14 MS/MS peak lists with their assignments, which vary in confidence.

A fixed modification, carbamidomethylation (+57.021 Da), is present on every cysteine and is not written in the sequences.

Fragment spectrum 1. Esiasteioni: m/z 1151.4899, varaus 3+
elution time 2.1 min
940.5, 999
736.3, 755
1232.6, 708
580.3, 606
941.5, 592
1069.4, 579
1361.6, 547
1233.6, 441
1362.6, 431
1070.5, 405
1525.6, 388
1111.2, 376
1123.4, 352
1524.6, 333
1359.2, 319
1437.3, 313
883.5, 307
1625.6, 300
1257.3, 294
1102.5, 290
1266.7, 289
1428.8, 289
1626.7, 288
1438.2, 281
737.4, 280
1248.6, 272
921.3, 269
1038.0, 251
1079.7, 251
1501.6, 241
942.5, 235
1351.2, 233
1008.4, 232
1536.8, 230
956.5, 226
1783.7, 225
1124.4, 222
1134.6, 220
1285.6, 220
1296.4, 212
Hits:
1. NDRDGAYESN[Deamidated]GDGFGLSATYEYEGFGVGAAYAK (prob. 85%)
Bond coverage: 16 of 32; Stretches of unproven order: N1-E8, G11-D12, G13-L16, S17-A18, G26-V27, G28-A29, Y31-K33
Annotation:
| m/z | ion |
|---|---|
| 580.3 | y6 |
| 736.3 | y8 |
| 883.5 | y9 |
| 940.5 | y10 |
| 1069.4 | y11 |
| 1232.6 | y12 |
| 1361.6 | y13 |
| 1524.6 | y14 |
| 1625.6 | y15 |
| 1783.7 | y17 |
| 1079.7 | y21 2+ |
| 1266.7 | y25 2+ |
| 921.3 | b8 |
| 1008.4 | b9 |
| 1123.4 | b10 |
| 1111.2 | b21 2+ |
| 1257.3 | b23 2+ |
| 1285.6 | b24 2+ |
| 1359.2 | b25 2+ |
| 1437.3 | b27 2+ |
| 1501.6 | b29 2+ |
| 1536.8 | b30 2+ |
| 737.4 | y8 M+1 |
| 941.5 | y10 M+1 |
| 1070.5 | y11 M+1 |
| 1124.4 | b10 M+1 |
| 1233.6 | y12 M+1 |
| 1362.6 | y13 M+1 |
| 1626.7 | y15 M+1 |

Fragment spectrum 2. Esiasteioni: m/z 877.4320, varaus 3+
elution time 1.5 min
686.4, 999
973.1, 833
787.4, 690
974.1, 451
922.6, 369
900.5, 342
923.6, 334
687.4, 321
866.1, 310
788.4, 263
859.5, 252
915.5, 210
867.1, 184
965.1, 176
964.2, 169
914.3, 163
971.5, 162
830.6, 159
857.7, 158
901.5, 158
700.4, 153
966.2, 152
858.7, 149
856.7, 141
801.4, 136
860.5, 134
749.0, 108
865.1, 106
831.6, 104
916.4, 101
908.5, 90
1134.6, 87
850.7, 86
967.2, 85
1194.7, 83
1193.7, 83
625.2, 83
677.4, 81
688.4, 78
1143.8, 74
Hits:
1. DHDTGVSPVFAGGIE[Methyl]YAITPEIATR (prob. 40%)
Annotation:
| m/z | ion |
|---|---|
| 686.4 | y6 |
| 787.4 | y7 |
| 900.5 | y8 |
| 971.5 | y9 |
| 1134.6 | y10 |
| 625.2 | b6 |
| 908.5 | b9 |
| 677.4 | b14 2+ |
| 749.0 | b15 2+ |
| 830.6 | b16 2+ |
| 866.1 | b17 2+ |
| 922.6 | b18 2+ |
| 973.1 | b19 2+ |
| 964.2 | b19-H2O 2+ |
| 687.4 | y6 M+1 |
| 901.5 | y8 M+1 |

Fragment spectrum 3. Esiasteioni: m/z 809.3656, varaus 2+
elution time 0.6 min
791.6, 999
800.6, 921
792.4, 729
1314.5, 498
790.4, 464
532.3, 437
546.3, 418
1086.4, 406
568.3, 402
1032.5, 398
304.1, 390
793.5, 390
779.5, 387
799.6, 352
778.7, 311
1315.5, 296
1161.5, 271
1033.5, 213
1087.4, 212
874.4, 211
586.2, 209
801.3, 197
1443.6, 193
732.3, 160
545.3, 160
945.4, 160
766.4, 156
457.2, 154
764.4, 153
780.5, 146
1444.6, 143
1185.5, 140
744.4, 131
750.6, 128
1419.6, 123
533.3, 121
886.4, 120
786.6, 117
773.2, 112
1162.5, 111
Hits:
1. [Acetyl]-REEESAAAAEVEER (prob. 75%)
Annotation:
| m/z | ion |
|---|---|
| 304.1 | y2 |
| 532.3 | y4 |
| 732.3 | y6 |
| 874.4 | y8 |
| 945.4 | y9 |
| 1032.5 | y10 |
| 1161.5 | y11 |
| 1419.6 | y13 |
| 457.2 | b3 |
| 586.2 | b4 |
| 744.4 | b6 |
| 886.4 | b8 |
| 1086.4 | b10 |
| 1185.5 | b11 |
| 1314.5 | b12 |
| 1443.6 | b13 |
| 568.3 | b4-H2O |
| 800.6 | precursor-H2O 2+ |
| 533.3 | y4 M+1 |
| 1033.5 | y10 M+1 |
| 1087.4 | b10 M+1 |
| 1162.5 | y11 M+1 |
| 1315.5 | b12 M+1 |
| 1444.6 | b13 M+1 |

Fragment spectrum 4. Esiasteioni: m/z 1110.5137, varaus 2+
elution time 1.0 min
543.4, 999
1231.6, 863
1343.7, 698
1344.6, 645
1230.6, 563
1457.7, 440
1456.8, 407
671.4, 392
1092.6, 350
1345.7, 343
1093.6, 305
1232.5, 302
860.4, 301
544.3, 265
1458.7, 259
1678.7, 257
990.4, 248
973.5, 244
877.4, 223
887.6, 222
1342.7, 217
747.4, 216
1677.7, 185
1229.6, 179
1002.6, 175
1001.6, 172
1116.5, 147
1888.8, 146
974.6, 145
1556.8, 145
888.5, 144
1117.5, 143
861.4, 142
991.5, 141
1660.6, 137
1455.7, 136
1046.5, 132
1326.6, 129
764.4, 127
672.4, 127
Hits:
1. FDGNACVLLNN[Deamidated]NSEQPIGTR (prob. 25%)
2. FDGNACVILNN[Deamidated]NSEQPIGTR (prob. 25%)
3. FDGNACVLLNNN[Deamidated]SEQPIGTR (prob. 20%)
4. FDGNACVLLNNNSEQ[Deamidated]PIGTR (prob. 15%)
Annotation, assuming the first:
| m/z | ion |
|---|---|
| 543.4 | y5 |
| 671.4 | y6 |
| 887.6 | y8 |
| 1001.6 | y9 |
| 1116.5 | y10 |
| 1230.6 | y11 |
| 1343.7 | y12 |
| 1456.8 | y13 |
| 764.4 | b7 |
| 877.4 | b8 |
| 990.4 | b9 |
| 1677.7 | b15 |
| 1326.6 | y12-NH3 |
| 747.4 | b7-NH3 |
| 860.4 | b8-NH3 |
| 973.5 | b9-NH3 |
| 1660.6 | b15-NH3 |
| 544.3 | y5 M+1 |
| 672.4 | y6 M+1 |
| 861.4 | b8-NH3 M+1 |
| 888.5 | y8 M+1 |
| 974.6 | b9-NH3 M+1 |
| 991.5 | b9 M+1 |
| 1344.6 | y12 M+1 |
| 1457.7 | y13 M+1 |

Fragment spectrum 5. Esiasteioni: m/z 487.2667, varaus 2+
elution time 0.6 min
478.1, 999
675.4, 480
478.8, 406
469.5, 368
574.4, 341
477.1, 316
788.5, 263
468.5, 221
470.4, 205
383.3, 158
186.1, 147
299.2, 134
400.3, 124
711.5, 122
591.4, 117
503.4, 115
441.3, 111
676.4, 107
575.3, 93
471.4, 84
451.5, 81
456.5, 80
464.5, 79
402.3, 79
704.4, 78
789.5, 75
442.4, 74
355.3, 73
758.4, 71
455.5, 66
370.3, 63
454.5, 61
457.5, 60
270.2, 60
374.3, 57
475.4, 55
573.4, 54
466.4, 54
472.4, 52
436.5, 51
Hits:
1. ANLTAQ[Deamidated]INK (prob. 85%)
2. ANLTAQIN[Deamidated]K (prob. 10%)
Bond coverage: 5 of 8; Stretches of unproven order: A1-N2, I7-K9
Annotation, assuming the first:
| m/z | ion |
|---|---|
| 374.3 | y3 |
| 503.4 | y4 |
| 574.4 | y5 |
| 675.4 | y6 |
| 788.5 | y7 |
| 186.1 | b2 |
| 299.2 | b3 |
| 400.3 | b4 |
| 383.3 | b4-NH3 |
| 478.1 | precursor-H2O 2+ |
| 575.3 | y5 M+1 |
| 676.4 | y6 M+1 |
| 789.5 | y7 M+1 |

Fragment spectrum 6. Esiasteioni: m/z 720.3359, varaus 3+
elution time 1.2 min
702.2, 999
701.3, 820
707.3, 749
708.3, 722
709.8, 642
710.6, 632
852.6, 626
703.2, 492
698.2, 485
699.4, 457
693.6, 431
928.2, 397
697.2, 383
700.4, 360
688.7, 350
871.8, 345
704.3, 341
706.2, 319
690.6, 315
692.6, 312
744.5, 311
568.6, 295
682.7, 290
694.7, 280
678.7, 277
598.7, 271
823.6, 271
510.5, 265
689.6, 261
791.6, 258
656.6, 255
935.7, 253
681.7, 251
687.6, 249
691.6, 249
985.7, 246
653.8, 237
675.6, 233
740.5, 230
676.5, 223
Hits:
1. DVTTGDTLCDPEN[Deamidated]PIILER (prob. 45%)
Annotation:
| m/z | ion |
|---|---|
| 740.5 | y6 |
| 598.7 | y10 2+ |
| 678.7 | y11 2+ |
| 871.8 | b16 2+ or y15 2+ |

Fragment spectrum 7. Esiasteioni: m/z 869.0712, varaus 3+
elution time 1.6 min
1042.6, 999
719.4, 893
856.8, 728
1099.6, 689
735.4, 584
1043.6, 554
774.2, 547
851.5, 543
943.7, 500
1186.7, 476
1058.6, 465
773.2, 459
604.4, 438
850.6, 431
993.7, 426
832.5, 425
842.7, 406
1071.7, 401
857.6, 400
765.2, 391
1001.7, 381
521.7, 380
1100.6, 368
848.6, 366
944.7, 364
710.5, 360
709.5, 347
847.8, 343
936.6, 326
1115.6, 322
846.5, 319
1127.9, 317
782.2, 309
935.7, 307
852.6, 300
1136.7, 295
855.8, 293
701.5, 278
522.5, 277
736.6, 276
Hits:
1. DRGDTYN[Deamidated]GQFFTSGPLIDGVLGM[Oxidation]K (prob. 35%)
2. DRGDTYNGQ[Deamidated]FFTSGPLIDGVLGM[Oxidation]K (prob. 5%)
Annotation, assuming the first:
| m/z | ion |
|---|---|
| 735.4 | y7 |
| 848.6 | y8 |
| 1058.6 | y10 |
| 1115.6 | y11 |
| 993.7 | b18 2+ |
| 1071.7 | b20 2+ |
| 736.6 | y7 M+1 |

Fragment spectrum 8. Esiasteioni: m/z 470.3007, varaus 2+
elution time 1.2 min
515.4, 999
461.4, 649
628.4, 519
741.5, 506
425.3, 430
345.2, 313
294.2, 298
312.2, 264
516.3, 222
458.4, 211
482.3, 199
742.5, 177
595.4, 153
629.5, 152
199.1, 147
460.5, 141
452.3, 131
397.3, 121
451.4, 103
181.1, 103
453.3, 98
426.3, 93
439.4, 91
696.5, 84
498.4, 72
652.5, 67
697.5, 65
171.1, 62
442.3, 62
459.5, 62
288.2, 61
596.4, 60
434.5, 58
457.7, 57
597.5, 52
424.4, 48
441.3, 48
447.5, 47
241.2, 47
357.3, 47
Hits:
1. [Delta:H(2)C(2)]-ATLLGLGLR (prob. 90%)
Bond coverage: 6 of 8; Stretches of unproven order: A1-T2, L8-R9
Annotation:
| m/z | ion |
|---|---|
| 288.2 | y2 |
| 345.2 | y3 |
| 458.4 | y4 |
| 515.4 | y5 |
| 628.4 | y6 |
| 741.5 | y7 |
| 199.1 | b2 |
| 312.2 | b3 |
| 425.3 | b4 |
| 482.3 | b5 |
| 595.4 | b6 |
| 652.5 | b7 |
| 441.3 | y4-NH3 |
| 498.4 | y5-NH3 |
| 181.1 | b2-H2O |
| 294.2 | b3-H2O |
| 171.1 | a2 |
| 397.3 | a4 |
| 461.4 | precursor-H2O 2+ |
| 426.3 | b4 M+1 |
| 459.5 | y4 M+1 |
| 516.3 | y5 M+1 |
| 596.4 | b6 M+1 |
| 629.5 | y6 M+1 |
| 742.5 | y7 M+1 |

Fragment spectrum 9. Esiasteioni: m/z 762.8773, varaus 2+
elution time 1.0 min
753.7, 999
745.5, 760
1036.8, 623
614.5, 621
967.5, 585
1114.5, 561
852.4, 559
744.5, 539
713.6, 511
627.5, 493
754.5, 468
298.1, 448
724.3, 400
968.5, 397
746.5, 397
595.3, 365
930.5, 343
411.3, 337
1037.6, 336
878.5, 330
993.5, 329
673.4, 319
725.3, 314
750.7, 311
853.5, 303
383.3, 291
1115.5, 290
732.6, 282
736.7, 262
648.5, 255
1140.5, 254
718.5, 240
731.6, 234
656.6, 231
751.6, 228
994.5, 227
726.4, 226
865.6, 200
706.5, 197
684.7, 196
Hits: unassigned

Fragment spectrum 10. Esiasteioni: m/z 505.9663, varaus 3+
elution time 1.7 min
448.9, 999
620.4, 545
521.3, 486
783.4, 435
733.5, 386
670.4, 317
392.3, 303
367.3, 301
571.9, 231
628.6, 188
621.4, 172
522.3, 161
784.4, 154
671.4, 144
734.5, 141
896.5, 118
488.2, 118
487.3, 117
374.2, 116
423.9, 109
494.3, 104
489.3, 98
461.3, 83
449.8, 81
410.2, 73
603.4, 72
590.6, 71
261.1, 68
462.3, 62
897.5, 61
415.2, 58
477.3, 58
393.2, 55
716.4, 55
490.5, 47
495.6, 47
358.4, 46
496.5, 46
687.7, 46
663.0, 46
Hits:
1. [Delta:H(2)C(2)]-QVGVPYIIVFLNK (prob. 85%)
Bond coverage: 7 of 12; Stretches of unproven order: Q1-V4, P5-Y6, N12-K13
Annotation:
| m/z | ion |
|---|---|
| 261.1 | y2 |
| 374.2 | y3 |
| 521.3 | y4 |
| 620.4 | y5 |
| 733.5 | y6 |
| 367.3 | y6 2+ |
| 423.9 | y7 2+ |
| 410.2 | b4 |
| 670.4 | b6 |
| 783.4 | b7 |
| 392.3 | b7 2+ |
| 896.5 | b8 |
| 448.9 | b8 2+ |
| 571.9 | b10 2+ |
| 628.6 | b11 2+ |
| 716.4 | y6-NH3 |
| 522.3 | y4 M+1 |
| 621.4 | y5 M+1 |
| 671.4 | b6 M+1 |
| 734.5 | y6 M+1 |
| 784.4 | b7 M+1 |
| 897.5 | b8 M+1 |

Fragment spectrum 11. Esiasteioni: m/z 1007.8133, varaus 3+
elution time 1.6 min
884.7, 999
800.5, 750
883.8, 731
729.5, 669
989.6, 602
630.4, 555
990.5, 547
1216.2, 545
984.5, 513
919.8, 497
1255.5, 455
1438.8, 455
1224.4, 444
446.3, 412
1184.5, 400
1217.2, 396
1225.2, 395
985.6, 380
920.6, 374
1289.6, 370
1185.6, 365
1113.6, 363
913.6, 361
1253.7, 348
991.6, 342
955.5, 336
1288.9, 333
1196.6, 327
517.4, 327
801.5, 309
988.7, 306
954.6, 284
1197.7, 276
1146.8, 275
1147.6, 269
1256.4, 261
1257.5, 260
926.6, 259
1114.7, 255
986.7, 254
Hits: no confident match

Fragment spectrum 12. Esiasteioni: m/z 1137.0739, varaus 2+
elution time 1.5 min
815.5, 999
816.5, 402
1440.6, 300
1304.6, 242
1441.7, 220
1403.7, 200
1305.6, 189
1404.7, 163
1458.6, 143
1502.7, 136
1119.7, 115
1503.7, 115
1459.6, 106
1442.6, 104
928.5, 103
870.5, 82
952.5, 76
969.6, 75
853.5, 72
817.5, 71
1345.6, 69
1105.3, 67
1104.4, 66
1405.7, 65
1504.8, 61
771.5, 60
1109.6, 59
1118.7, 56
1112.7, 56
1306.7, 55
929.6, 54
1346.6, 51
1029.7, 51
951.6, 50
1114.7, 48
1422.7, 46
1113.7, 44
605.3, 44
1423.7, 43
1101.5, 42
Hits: unknown

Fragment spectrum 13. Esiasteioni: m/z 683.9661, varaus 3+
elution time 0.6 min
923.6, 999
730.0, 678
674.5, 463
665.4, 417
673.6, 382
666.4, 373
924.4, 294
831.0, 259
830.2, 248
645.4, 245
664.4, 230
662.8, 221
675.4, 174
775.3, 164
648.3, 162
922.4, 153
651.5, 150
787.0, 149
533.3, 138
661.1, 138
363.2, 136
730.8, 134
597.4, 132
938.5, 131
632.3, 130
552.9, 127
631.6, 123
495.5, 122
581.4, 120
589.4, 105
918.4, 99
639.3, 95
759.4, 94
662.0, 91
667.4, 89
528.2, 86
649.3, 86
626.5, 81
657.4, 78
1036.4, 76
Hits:
1. GM[Oxidation]GESNPVTGN[Deamidated]TCDNVKPR (prob. 50%)
2. GM[Oxidation]GESNPVTGNTCDN[Deamidated]VKPR (prob. 45%)
Annotation, assuming the first:
| m/z | ion |
|---|---|
| 495.5 | y8 2+ |
| 552.9 | y9 2+ |
| 581.4 | y10 2+ |
| 730.0 | y13 2+ |
| 787.0 | y14 2+ |
| 923.6 | y17 2+ |
| 665.4 | y18 3+ |
| 938.5 | b18 2+ |

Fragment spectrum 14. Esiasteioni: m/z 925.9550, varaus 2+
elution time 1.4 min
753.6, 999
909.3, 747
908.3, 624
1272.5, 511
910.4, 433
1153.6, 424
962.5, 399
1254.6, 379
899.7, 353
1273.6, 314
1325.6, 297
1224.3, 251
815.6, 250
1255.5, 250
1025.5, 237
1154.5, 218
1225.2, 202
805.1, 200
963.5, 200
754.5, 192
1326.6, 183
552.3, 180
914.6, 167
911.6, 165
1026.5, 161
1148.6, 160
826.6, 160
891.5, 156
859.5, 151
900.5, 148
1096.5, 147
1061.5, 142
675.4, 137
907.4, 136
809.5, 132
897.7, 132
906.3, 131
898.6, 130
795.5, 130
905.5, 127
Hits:
1. ELLGLATGADN[Deamidated]GWYTLR (prob. 90%)
Bond coverage: 8 of 16; Stretches of unproven order: E1-L2, L3-L5, D10-N11, G12-W13, Y14-R17
Annotation:
| m/z | ion |
|---|---|
| 552.3 | y4 |
| 795.5 | y6 |
| 1025.5 | y8 |
| 1096.5 | y9 |
| 1153.6 | y10 |
| 1254.6 | y11 |
| 1325.6 | y12 |
| 805.1 | y15 2+ |
| 1026.5 | y8 M+1 |
| 1154.5 | y10 M+1 |
| 1255.5 | y11 M+1 |
| 1326.6 | y12 M+1 |

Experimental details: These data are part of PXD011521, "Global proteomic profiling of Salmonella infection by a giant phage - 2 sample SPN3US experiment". The peptides come from proteins digested with trypsin. MS/MS acquired on LTQ Orbitrap Velos. Fragment tolerance: 0.5 m/z.